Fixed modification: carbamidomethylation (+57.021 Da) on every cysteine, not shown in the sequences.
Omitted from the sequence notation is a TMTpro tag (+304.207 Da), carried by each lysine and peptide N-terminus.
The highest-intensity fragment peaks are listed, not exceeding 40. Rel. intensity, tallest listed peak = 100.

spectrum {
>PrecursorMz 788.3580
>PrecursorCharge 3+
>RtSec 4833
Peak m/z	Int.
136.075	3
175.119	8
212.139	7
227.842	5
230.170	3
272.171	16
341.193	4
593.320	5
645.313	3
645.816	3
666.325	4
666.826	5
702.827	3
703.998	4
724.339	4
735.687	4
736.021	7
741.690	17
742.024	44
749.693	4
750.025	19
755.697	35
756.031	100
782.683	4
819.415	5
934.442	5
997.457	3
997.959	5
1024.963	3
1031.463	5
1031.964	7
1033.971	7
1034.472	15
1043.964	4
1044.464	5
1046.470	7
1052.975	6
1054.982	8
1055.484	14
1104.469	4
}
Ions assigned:
| m/z | ion |
|---|---|
| 175.119 | y1 |
| 272.171 | y2 |
| 593.320 | b3 |
| 819.415 | b5 |
| 934.442 | b6 |
| 341.193 | y3-H3PO4 |
| 666.325 | y10-H3PO4 2+ |
| 997.457 | b14-H3PO4 2+ |
| 755.697 | parent-H3PO4 3+ |
| 782.683 | parent-NH3 3+ |
| 136.075 | immonium Y |
| 666.826 | y10-H3PO4 2+ isotope |
| 997.959 | b14-H3PO4 2+ isotope |
Possible sequences:
- NSSPEDRYEEQERS[Phospho]PR: 0.90
PTMs: phosphorylation on S14; Calculated monoisotopic mass: 2362.0511 Da; Share of listed intensity explained: 25%; Bond coverage: 5 of 15; Organism: Homo sapiens; Observed mass: 2362.052 Da; Order taken from the database: N1-S3, P4-E5, R7-S14

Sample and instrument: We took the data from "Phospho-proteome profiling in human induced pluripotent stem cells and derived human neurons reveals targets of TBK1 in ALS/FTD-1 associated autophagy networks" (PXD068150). Species: Homo sapiens. Sample details: method: TMTpro 18-plex, Orbitrap HCD MS2. Digest: trypsin. Fragmentation method: HCD.